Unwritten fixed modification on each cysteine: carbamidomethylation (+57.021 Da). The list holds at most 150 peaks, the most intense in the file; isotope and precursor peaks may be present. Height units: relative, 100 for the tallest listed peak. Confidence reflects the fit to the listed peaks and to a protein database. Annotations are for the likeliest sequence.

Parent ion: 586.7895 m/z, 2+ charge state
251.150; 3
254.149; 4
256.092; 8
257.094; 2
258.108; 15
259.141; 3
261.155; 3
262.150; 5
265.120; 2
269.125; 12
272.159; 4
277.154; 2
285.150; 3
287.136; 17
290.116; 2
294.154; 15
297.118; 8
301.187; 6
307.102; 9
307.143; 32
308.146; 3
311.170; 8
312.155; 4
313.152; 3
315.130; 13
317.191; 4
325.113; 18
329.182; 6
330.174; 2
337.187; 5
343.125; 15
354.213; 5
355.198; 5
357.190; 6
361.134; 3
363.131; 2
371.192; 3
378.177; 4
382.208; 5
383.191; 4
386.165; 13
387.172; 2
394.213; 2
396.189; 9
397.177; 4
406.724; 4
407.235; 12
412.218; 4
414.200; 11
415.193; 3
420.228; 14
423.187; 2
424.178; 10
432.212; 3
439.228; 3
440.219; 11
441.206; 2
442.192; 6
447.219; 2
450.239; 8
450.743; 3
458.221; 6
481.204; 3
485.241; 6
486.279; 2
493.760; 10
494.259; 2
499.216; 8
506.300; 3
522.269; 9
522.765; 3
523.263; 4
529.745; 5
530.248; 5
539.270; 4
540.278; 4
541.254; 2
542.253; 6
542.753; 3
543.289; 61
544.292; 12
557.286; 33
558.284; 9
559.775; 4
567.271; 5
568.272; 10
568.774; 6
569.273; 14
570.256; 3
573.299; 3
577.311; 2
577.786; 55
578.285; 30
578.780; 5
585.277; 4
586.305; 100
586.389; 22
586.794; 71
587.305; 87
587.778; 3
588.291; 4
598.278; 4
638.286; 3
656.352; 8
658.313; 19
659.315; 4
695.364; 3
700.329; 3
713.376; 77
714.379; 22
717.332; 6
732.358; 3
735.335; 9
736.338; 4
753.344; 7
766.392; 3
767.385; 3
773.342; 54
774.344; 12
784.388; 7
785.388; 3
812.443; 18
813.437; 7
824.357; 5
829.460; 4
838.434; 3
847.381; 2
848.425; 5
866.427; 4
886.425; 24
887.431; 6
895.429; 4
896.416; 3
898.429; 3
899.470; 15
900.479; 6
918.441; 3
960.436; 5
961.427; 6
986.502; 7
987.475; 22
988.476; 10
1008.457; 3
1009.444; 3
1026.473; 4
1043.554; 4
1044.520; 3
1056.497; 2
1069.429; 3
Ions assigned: 256.09 b3-H2O | 257.09 b3-H2O M+1 | 290.12 y2-NH3 | 294.15 int GVH | 307.14 y2 | 308.15 y2 M+1 | 343.13 b4-H2O | 357.19 y6^2+ | 361.13 b4 | 406.72 y7^2+ | 407.24 int GVHI | 420.23 y3 | 442.19 b5-H2O | 450.24 y8^2+ | 450.74 y8^2+ M+1 | 485.24 y9-NH3^2+ | 493.76 y9^2+ | 494.26 y9^2+ M+1 | 499.22 b6-H2O | 522.27 y10^2+ | 539.27 y4-H2O | 557.29 y4 | 558.28 y4 M+1 | 577.79 precursor-H2O^2+ | 578.29 precursor-H2O^2+ M+1 | 598.28 b7-H2O | 656.35 y5 | 713.38 y6 | 714.38 y6 M+1 | 735.34 b8-H2O | 736.34 b8-H2O M+1 | 753.34 b8 | 812.44 y7 | 838.43 a9 | 848.43 b9-H2O | 866.43 b9 | 899.47 y8 | 900.48 y8 M+1 | 986.50 y9 | 1008.46 b10-H2O | 1026.47 b10
Top hit: EGSSVGVHICK
Confidence: very strong
Not ruled out: none
Theoretical neutral mass: 1171.5656 Da
Precursor error: -0.9 ppm
Share of listed intensity explained: 34%
Source protein: D-alanine--D-alanine ligase (ddl, A0A7Y4MR59)
Residues: 156-166
Protein's organism: Myxococcus xanthus
Observed mass: 1171.564 Da
Probable second peptide in the scan: ANTLDDPEAAR/2 at m/z 586.78, with 287.14 b3 | 317.19 y3 | 543.29 y5 | 658.31 y6 | 773.34 y7 | 886.43 y8 | 987.48 y9

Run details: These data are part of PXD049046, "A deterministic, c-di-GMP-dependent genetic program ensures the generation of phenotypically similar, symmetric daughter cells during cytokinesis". Organism(s): Myxococcus xanthus. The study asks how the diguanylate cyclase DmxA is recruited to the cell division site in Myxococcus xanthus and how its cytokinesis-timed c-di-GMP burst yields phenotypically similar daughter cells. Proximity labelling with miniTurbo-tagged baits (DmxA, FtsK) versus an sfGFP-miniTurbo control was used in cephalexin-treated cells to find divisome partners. Experimental condition: material: cells; treatment: biotin 100 µM and cephalexin 35 µg/ml; time: 4 h; medium: 1% CTT liquid medium; extract: streptavidin enrichment of biotinylated proteins, on-bead tryptic digest. Proteins were proteolysed with trypsin. Tandem mass spectra were obtained on Orbitrap Exploris 480 by means of HCD fragmentation.